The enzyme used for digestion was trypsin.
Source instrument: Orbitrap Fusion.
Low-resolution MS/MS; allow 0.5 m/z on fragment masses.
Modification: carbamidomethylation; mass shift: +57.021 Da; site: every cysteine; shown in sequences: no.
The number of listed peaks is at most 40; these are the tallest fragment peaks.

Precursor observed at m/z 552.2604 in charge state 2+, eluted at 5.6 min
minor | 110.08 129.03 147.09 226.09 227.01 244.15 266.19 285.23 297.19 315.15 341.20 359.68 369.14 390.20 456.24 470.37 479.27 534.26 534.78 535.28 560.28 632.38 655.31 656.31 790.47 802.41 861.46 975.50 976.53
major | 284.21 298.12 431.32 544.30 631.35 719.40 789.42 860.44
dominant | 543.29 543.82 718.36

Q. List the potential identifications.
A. QDAASAEFHK
Confidence in the match: 0.99
Also possible: none

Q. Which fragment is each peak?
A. 543.29 -> precursor-H2O++ | 718.36 -> y6+ | 860.44 -> y8+ | 789.42 -> y7+ | 719.40 -> y6+ isotope | 298.12 -> b3-NH3+ | 284.21 -> y2+ | 431.32 -> y3+ | 631.35 -> y5+ | 244.15 -> b2+ | 226.09 -> b2-H2O+ | 110.08 -> immonium H | 147.09 -> y1+ | 802.41 -> b8-H2O+ | 129.03 -> y1-H2O+ | 315.15 -> b3+ | 975.50 -> y9+ | 560.28 -> y4+ | 266.19 -> y2-H2O+ | 369.14 -> b4-NH3+ | 861.46 -> y8+ isotope | 790.47 -> y7+ isotope | 479.27 -> b9++ or y9-H2O++ | 456.24 -> b5-NH3+ | 976.53 -> y9+ isotope | 297.19 -> b3-H2O+ | 359.68 -> y6++ | 655.31 -> b7-H2O+ | 632.38 -> y5+ isotope

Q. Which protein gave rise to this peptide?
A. Chemotaxis protein (Nmar_0445, A9A5E2), residues 352 to 361.